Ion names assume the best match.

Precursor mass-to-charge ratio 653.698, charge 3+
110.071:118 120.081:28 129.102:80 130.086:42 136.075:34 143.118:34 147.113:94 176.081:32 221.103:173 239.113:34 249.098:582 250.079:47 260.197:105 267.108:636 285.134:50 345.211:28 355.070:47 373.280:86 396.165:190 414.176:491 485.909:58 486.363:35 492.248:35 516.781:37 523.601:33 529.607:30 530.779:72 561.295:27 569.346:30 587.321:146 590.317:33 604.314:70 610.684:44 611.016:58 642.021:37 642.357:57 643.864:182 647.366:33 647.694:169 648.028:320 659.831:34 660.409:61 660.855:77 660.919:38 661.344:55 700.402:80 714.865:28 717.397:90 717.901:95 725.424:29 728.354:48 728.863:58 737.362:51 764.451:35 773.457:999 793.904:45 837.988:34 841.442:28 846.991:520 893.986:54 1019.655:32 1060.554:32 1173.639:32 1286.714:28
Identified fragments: 773.457: y14^2; 267.108: b2; 249.098: b2-H2O; 846.991: y15^2; 414.176: b3; 648.028: prec-H2O^3 iso1; 396.165: b3-H2O; 647.694: prec-H2O^3; 110.071: imm H; 260.197: y2; 147.113: y1; 373.280: y3; 129.102: y1-H2O; 660.409: y12^2; 611.016: y16^3 iso1; 737.362: b13^2; 285.134: internal HF; 728.354: b13-H2O^2; 793.904: b14^2; 610.684: y16^3; 130.086: y1-NH3; 486.363: y4; 764.451: y14-H2O^2; 837.988: y15-H2O^2; 659.831: b12-H2O^2; 239.113: a2; 1019.655: y9; 841.442: b15-H2O^2; 120.081: imm F
Leading candidate: EHFPEGSRPVLSHLLLK - very high
Molecular formula: C90H143N25O24
Calculated monoisotopic mass: 1958.0738 Da
Bonds covered: 9 of 16
From protein: UDP-glucuronosyltransferase 3A1 (UGT3A1, Q6NUS8)
Location: 227-243
Taxon: Homo sapiens
Measured neutral mass: 1958.072 Da
Order taken from the database: P4-E5, G6-R8, P9-H13

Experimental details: The sample was taken from Homo sapiens. Proteins were cut into peptides with trypsin. Fragment ions were generated by HCD.